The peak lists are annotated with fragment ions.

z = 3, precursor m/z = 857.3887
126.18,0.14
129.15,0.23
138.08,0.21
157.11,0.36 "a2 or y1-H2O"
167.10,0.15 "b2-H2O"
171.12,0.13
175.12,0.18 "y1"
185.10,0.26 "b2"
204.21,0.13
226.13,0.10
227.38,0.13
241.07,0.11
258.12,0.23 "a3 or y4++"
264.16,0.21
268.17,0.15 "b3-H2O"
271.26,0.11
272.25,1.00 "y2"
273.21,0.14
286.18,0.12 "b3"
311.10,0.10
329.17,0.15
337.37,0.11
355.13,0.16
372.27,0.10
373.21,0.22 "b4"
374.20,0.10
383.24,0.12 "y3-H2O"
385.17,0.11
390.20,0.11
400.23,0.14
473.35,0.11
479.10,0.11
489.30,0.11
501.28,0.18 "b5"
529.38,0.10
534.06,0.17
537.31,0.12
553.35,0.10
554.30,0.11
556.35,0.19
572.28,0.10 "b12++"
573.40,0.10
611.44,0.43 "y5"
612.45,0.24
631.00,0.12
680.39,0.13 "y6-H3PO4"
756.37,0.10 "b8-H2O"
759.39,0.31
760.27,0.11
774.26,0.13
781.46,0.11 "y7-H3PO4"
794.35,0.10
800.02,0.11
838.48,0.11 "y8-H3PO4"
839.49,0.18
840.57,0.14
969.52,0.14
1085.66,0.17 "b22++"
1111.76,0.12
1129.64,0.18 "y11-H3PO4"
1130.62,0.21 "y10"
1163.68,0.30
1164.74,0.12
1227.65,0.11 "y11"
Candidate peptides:
#1 SPTSQDSAVAAQEAPGHGTS(ph)PLEPR, probability 95%
Molecular formula: C103H165N32O43P; Mass error: -0.1 ppm; Matched intensity: 43%; Observed mass: 2569.144 Da; Order not fixed by the main ion series: S1-P2, D6-Q12, E13-A14, G16-S20, P21-L22

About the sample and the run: The sample was prepared from Mus musculus. The measurements were made on Orbitrap Fusion Lumos. MS2 resolution: low (0.5 m/z tolerance).